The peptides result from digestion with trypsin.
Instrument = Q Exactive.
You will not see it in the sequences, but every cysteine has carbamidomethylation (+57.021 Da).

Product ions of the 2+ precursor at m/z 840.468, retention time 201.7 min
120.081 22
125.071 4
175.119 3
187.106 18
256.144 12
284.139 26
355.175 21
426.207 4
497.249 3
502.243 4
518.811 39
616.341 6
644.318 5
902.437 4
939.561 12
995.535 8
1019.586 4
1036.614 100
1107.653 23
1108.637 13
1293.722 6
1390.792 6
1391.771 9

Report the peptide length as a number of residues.
15 residues long.

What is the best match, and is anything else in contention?
AAFPWAPPLLALQER
How sure: 0.99
Not ruled out: none in contention

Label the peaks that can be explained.
  120.081 F immonium
  125.071 b2-H2O
  175.119 y1
  256.144 int. PW-CO
  284.139 int. PW
  355.175 int. PWA
  502.243 int. AFPW
  518.811 y9^2
  616.341 y5
  644.318 b6
  939.561 y8
  1019.586 y9-NH3
  1036.614 y9
  1107.653 y10
  1293.722 y11
  1390.792 y12

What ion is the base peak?
The ion y9 accounts for m/z 1036.614: the last 9 residues (PPLLALQER), charge 1+.

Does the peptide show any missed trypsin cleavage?
It has none.

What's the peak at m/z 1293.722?
That's y11 at m/z 1293.722, in other words the last 11 residues (WAPPLLALQER), charge 1+.

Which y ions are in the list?
y1, y5, y8, y9, y10, y11 and y12.